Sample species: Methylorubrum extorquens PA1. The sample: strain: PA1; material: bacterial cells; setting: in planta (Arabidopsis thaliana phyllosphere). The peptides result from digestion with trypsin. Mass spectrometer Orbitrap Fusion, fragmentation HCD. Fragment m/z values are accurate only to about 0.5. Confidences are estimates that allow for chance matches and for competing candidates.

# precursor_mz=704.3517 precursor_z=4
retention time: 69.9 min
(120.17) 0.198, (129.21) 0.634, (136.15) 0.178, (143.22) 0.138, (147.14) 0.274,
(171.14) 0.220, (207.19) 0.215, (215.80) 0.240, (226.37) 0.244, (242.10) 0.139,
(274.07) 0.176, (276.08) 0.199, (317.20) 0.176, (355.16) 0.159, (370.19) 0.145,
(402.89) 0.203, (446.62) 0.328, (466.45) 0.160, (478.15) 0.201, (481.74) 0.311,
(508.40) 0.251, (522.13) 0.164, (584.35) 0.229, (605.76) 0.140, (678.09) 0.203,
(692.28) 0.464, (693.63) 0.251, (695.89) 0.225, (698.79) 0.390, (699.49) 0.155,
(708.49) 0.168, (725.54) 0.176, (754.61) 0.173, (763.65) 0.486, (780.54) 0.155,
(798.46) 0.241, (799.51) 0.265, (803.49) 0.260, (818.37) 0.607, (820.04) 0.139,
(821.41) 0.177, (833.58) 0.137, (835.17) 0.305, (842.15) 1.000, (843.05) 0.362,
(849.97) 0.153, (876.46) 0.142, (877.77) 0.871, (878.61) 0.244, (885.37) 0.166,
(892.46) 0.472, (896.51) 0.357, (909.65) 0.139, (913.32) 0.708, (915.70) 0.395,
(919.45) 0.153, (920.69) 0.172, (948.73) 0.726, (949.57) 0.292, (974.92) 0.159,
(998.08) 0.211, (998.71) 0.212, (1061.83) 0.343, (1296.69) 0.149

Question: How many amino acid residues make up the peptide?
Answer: It has 27 residues.

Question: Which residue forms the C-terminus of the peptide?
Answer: The residue is lysine (K).

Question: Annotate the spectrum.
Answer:
ion	m/z
y1	147.14
y4	466.45
y8	892.46
y10^2	584.35
y11	1296.69
y14^2	798.46
y15^2	842.15
y16^2	877.77
y17^2	913.32
y18^2	948.73
y19^2	998.08
y23^3	818.37
y25^3	896.51
b5	478.15
b9	919.45
b2 or y1-H2O	129.21
y6 or b7	692.28
y20^3 or b21^3	708.49
imm(F)	120.17
imm(Y)	136.15

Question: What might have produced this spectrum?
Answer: AGSFDVDKVAAASADIEFKEAPEGYVK (0.99)